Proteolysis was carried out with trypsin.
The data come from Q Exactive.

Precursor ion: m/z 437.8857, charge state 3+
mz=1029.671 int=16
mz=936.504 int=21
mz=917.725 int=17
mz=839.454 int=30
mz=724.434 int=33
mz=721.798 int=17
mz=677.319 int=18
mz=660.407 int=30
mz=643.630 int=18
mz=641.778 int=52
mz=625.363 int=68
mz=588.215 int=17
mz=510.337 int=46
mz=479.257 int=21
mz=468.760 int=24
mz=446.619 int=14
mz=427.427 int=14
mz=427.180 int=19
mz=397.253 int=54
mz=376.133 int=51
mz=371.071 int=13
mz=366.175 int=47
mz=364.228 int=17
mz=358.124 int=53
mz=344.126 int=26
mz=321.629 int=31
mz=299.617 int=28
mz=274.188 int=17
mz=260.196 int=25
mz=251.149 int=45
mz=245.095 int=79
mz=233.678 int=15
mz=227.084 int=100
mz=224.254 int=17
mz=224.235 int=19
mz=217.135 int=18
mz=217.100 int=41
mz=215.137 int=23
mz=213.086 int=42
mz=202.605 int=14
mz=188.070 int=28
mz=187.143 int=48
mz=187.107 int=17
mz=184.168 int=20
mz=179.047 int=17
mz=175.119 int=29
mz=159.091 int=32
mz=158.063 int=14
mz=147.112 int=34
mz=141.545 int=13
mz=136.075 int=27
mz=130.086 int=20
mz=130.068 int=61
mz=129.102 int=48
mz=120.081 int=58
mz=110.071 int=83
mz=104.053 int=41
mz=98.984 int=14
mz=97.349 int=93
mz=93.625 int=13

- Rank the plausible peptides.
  {"(+26.02)-MSMPDVDLHLK": "85%"}

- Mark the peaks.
  104.053 is immonium M, 110.071 is immonium H, 129.102 is y1-H2O, 130.068 is a1, 130.086 is y1-NH3, 147.112 is y1, 158.063 is b1, 213.086 is internal-PD, 217.100 is a2, 227.084 is b2-H2O, 245.095 is b2, 251.149 is internal-LH, 260.196 is y2, 344.126 is internal-MPD, 358.124 is b3-H2O, 366.175 is internal-DLH, 376.133 is b3, 397.253 is y3, 427.180 is internal-PDVD, 468.760 is y8++, 479.257 is internal-DLHL, 510.337 is y4, 588.215 is b5, 625.363 is y5, 677.319 is internal-PDVDLH, 724.434 is y6, 839.454 is y7, 936.504 is y8